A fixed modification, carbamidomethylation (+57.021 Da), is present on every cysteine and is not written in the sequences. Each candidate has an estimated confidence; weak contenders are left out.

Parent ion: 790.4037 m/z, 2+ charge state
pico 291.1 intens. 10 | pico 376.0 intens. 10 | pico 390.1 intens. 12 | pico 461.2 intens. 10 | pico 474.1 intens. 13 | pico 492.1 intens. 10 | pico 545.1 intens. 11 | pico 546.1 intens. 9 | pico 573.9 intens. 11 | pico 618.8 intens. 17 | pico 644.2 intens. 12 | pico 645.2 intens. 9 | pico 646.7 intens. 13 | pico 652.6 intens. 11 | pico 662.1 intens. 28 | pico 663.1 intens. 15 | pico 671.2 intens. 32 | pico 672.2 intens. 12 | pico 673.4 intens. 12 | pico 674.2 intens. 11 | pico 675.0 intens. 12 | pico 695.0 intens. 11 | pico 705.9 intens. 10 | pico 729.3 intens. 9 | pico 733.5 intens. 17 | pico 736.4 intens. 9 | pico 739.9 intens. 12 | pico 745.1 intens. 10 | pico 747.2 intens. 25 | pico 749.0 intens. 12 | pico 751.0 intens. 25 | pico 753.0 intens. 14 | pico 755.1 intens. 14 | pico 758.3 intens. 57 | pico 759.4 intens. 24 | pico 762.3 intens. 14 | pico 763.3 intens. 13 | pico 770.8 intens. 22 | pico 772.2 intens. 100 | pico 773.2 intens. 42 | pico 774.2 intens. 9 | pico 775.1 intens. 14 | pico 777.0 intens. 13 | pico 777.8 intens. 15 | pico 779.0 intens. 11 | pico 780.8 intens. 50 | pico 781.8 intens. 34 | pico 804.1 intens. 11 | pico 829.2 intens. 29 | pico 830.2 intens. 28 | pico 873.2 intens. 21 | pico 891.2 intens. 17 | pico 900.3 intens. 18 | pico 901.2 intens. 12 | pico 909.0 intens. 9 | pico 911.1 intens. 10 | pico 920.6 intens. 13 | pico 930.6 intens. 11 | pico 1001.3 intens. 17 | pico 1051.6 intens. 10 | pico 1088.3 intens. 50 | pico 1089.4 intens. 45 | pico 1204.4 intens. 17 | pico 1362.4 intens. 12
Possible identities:
  AM[Oxidation]SSVSTAASPIAVGSK (99%)
Modified residues: oxidation on M2
Monoisotopic mass: 1578.7923 Da
Mass error: +0.3 ppm
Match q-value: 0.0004
Neutral mass: 1578.793 Da
Order not fixed by the main ion series: A1-V5, G15-K17
What each peak is: 291.1 = y3, 390.1 = y4, 461.2 = y5, 573.9 = y6, 671.2 = y7, 758.3 = y8, 829.2 = y9, 900.3 = y10, 1001.3 = y11, 1088.3 = y12, 751.0 = b8, 909.0 = b10, 474.1 = b5-H2O, 662.1 = b7-H2O, 804.1 = b9-H2O, 891.2 = b10-H2O, 492.1 = b5 or y11-H2O 2+, 663.1 = b7-H2O iso1, 672.2 = y7 iso1, 759.4 = y8 iso1, 901.2 = y10 iso1

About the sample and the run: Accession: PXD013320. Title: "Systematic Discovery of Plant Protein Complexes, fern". Sample species: Ceratopteris richardii. Sample conditions: run type: fraction series; material: frond extract; extract: native extract, size exclusion chromatography. The peptides come from proteins digested with trypsin. The spectra were recorded on Orbitrap Fusion. Expect fragment mass errors of up to 0.5 m/z.